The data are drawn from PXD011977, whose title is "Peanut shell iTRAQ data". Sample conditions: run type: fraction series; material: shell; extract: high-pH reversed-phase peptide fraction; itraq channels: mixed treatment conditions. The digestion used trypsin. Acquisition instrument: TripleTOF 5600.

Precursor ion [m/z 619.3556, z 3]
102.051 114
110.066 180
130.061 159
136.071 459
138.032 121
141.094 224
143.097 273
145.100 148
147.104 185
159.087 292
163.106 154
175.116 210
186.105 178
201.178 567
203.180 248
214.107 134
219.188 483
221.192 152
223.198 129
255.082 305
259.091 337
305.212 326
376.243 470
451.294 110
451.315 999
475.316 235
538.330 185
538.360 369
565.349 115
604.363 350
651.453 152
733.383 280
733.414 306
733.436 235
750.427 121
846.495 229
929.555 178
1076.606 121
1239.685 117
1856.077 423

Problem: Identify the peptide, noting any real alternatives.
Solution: (itraq8)-AVEELTEELSK(itraq8) (confident)

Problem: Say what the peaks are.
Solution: y1 +K(itraq8) (451.315), y2 +S (538.360), b1 +(itraq8)-A (376.243), b2 +V (475.316), b3 +E (604.363), b4 +E (733.414), b5 +L (846.495), intact tag (305.212)